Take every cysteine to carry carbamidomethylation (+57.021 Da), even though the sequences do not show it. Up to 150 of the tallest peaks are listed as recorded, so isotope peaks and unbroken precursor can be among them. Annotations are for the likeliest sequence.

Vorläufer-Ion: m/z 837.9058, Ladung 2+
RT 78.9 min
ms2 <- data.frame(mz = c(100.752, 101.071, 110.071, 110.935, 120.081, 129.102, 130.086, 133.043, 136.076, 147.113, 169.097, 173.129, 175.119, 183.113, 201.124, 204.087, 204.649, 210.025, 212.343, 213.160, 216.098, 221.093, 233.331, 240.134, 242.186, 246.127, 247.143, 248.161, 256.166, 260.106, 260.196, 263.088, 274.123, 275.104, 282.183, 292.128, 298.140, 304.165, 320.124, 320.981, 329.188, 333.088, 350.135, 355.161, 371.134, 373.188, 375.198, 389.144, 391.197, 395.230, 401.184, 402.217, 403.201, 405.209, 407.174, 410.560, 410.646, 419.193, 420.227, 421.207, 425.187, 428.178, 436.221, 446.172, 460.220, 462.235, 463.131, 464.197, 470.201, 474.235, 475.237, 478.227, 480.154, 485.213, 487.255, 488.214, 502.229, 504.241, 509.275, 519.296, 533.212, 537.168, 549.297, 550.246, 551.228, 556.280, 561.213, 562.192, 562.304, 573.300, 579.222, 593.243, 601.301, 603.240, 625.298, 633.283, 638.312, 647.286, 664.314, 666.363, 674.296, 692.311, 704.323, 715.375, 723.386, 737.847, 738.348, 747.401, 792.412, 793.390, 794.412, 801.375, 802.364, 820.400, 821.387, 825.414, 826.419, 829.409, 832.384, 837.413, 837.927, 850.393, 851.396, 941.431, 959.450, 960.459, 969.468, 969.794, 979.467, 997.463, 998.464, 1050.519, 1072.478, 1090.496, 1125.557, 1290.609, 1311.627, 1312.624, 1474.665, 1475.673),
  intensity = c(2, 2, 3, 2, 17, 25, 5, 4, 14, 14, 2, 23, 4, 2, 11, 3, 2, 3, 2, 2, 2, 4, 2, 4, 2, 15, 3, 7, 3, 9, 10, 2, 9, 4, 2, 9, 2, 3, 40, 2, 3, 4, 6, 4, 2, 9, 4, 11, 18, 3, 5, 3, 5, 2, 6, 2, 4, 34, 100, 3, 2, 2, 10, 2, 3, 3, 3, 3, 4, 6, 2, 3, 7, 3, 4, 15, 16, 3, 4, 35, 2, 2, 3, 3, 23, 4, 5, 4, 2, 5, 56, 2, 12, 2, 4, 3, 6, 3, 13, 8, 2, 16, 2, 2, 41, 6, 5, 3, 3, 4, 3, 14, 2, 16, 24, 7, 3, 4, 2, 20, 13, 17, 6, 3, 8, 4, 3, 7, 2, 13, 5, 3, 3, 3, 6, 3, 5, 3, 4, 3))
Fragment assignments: y1-H2O (129.102), a2 (173.129), y7 (850.393), immonium F (120.081), y1 (147.113), immonium Y (136.076), y8 (997.463), b2 (201.124), b7 (825.414), y2 (248.161), y5 (638.312), y7 isotope (851.396), y12++ (737.847), y9 (1125.557), b4-H2O (403.201), y1-NH3 (130.086), y11 (1311.627), y8 isotope (998.464), y12++ isotope (738.348), y4 (509.275), y12 (1474.665), b5 (550.246), y3 (395.230), y11 isotope (1312.624), b4 (421.207), y12 isotope (1475.673), b7 isotope (826.419), b2-H2O (183.113), y7-H2O (832.384), y8-H2O (979.467)
Hits:
1. SIYGEKFPDENFTK (99%)
Modifications: none | Monoisotopic mass: 1673.7937 Da | Mass error: +2.0 ppm | Neutral mass: 1673.797 Da

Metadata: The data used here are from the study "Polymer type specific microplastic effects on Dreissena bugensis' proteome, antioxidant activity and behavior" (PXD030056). Taxon: Dreissena rostriformis bugensis. Experimental condition: material: digestive gland. The sample was digested using trypsin. Which instrument? Q Exactive HF-X.